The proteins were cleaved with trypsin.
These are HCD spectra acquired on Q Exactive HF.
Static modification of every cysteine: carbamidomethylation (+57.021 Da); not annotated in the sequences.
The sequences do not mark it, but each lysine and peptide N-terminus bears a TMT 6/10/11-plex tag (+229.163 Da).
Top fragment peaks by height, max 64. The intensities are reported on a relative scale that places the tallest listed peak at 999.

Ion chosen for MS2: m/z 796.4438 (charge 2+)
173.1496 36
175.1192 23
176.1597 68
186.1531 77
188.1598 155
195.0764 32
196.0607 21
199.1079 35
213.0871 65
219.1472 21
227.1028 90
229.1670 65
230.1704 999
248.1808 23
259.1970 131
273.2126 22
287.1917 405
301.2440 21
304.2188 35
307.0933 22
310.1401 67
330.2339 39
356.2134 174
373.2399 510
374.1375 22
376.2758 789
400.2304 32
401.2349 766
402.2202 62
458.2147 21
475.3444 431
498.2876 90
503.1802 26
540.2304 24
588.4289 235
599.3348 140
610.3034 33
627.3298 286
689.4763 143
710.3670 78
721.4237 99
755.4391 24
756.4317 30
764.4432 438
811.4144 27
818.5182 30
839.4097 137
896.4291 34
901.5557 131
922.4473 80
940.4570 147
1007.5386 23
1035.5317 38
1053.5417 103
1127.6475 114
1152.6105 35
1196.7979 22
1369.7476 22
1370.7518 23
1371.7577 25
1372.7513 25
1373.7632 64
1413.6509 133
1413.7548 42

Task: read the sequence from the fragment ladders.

Precursor m/z 796.4438 at 2+ works out to 1590.873 Da neutral mass.

We read the y series from the C-terminus, starting from water plus a proton (19.018):
y1 376.2758: +357.2580 = K(+229.16)
y2 475.3444: +99.0686 = V
y3 588.4289: +113.0845 = L/I
y4 689.4763: +101.0474 = T
y5 818.5182: +129.0419 = E
Spacing between the final y ion and MH+: 773.36 = a gap of unknown composition

b ladder as read from the N-terminus, with a proton (1.007) as the base:
b1 287.1917: +286.1844 = G with the terminal +229.16
b2 401.2349: +114.0432 = N
b3 498.2876: +97.0527 = P
b4 627.3298: +129.0422 = E

Across the two ladders, b 627.3298 to the complement of y 818.5182: 147.04 = M(+15.99)

The peptide assignment is GNPEM[Oxidation]ETIVK, for which the calculated mass is 1590.869 Da. The ladders do not distinguish L from I.

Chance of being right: 0.99
Fragment matches: 199.11 internal PE-CO, 227.10 internal PE, 230.17 tag ion, 259.20 a(1), 287.19 b(1), 373.24 a(2), 374.14 internal PEM[Oxidation], 376.28 y(1), 401.23 b(2), 475.34 y(2), 498.29 b(3), 503.18 internal PEM[Oxidation]E, 588.43 y(3), 599.33 a(4), 610.30 b(4)-NH3, 627.33 b(4), 689.48 y(4), 710.37 b(5)-CH4SO, 764.44 parent-CH4SO 2+, 818.52 y(5), 839.41 b(6)-CH4SO, 901.56 y(6)-CH4SO, 940.46 b(7)-CH4SO, 1053.54 b(8)-CH4SO, 1127.65 y(8)-CH4SO, 1152.61 b(9)-CH4SO